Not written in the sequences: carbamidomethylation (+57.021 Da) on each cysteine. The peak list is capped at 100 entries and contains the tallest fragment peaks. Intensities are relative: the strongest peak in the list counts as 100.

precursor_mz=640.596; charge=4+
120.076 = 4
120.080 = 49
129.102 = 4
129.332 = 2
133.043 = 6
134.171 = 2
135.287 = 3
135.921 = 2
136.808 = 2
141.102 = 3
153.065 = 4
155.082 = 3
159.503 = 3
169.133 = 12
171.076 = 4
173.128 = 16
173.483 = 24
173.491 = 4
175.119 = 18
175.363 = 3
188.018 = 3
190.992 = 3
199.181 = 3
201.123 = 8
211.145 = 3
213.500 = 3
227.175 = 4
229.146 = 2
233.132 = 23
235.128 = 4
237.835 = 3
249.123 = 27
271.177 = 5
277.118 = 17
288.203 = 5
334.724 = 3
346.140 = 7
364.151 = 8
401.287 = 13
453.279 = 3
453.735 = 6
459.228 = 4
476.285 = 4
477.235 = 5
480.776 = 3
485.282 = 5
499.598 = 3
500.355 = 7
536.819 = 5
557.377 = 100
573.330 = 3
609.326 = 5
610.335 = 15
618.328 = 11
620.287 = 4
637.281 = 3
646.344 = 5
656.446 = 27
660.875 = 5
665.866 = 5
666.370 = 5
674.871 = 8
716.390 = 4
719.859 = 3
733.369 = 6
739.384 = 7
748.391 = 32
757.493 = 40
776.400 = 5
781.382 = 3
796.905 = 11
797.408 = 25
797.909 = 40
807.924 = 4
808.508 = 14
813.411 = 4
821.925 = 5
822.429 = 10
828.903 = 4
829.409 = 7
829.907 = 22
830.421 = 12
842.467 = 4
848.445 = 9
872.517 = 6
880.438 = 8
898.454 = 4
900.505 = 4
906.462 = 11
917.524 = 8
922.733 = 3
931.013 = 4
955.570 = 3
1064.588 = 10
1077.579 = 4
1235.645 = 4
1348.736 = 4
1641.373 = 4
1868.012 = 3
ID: FESILPRPHASIM(ox)FCTVGVLLR (0.99)
Modified residues: oxidation on M13 | Calculated mass: 2558.3502 Da | Intensity explained: 56% | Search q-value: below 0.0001 | Source protein: ATP-dependent RNA helicase A (DHX9, Q08211) | Taxon: Homo sapiens
Annotation: [(175.119, "y1+"), (288.203, "y2+"), (401.287, "y3+"), (500.355, "y4+"), (557.377, "y5+"), (656.446, "y6+"), (757.493, "y7+"), (917.524, "y8+"), (1064.588, "y9+"), (277.118, "b2+"), (364.151, "b3+"), (477.235, "b4+"), (1077.579, "b9+"), (1235.645, "b11+"), (618.328, "b11++"), (1348.736, "b12+"), (674.871, "b12++"), (748.391, "b13++"), (821.925, "b14++"), (271.177, "y2-NH3+"), (900.505, "y8-NH3+"), (346.140, "b3-H2O+"), (459.228, "b4-H2O+"), (609.326, "b11-H2O++"), (665.866, "b12-H2O++"), (739.384, "b13-H2O++"), (813.411, "b14-NH3++"), (249.123, "a2+"), (173.128, "int. SI-CO"), (199.181, "int. IL-CO"), (201.123, "int. SI"), (211.145, "int. LP"), (227.175, "int. IL"), (646.344, "int. PRPHAS"), (120.080, "imm F"), (133.043, "imm C(cam)"), (666.370, "b12-H2O++ 13C"), (822.429, "b14++ 13C")]

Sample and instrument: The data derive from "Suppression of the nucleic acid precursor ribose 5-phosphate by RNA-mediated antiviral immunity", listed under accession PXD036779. The analysed material came from Homo sapiens. The sample was digested using trypsin. The experiment used Orbitrap Fusion as its mass spectrometer.